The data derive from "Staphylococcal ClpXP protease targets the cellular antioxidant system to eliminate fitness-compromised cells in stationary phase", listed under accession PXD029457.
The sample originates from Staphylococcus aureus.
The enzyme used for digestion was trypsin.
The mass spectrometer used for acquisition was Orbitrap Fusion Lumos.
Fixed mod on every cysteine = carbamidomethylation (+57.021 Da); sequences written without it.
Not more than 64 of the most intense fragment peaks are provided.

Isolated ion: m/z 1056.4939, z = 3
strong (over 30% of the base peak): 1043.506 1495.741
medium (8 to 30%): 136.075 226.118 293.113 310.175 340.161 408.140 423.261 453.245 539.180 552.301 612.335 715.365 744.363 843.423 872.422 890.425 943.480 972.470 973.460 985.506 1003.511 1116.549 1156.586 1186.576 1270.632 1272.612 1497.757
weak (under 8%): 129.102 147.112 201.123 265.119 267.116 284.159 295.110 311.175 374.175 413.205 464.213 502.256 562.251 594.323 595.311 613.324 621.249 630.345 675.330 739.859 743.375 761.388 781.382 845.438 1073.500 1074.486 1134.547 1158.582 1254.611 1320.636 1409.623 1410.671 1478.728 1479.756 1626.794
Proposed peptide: QTVTSLMEIMYEDMPQNLAEQYEIYK
Match confidence: secure
Mods: none
Calculated monoisotopic mass: 3166.4549 Da
Precursor mass error: +1.6 ppm
Bond coverage: 17 of 25
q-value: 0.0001
Protein: Pyruvate dehydrogenase E1 component subunit alpha (pdhA, P60089)
Location: 340-365
Species: Staphylococcus aureus
Stretches of unproven order: Q1-L6, Y11-D13, P15-Q16
Annotation: 129.102 y1-H2O+; 136.075 immonium Y; 147.112 y1+; 201.123 int TV; 226.118 int PQ; 265.119 int YE-CO; 267.116 int MY-CO; 293.113 int YE; 295.110 int MY; 310.175 y2+; 311.175 b3-H2O+; 340.161 int PQN; 374.175 int LME; 408.140 int YED; 413.205 b4-NH3+; 423.261 y3+; 453.245 int PQNL; 539.180 int MYED; 552.301 y4+; 612.335 b6-H2O+; 613.324 b6-NH3+; 630.345 b6+; 715.365 y5+; 739.859 y12-NH3++; 743.375 b7-H2O+; 744.363 b7-NH3+; 761.388 b7+; 843.423 y6+; 872.422 b8-H2O+; 890.425 b8+; 972.470 y7+; 985.506 b9-H2O+; 1003.511 b9+; 1043.506 y8+; 1116.549 b10-H2O+; 1134.547 b10+; 1156.586 y9+; 1270.632 y10+; 1409.623 b12-NH3+; 1478.728 y12-NH3+; 1495.741 y12+; 1626.794 y13+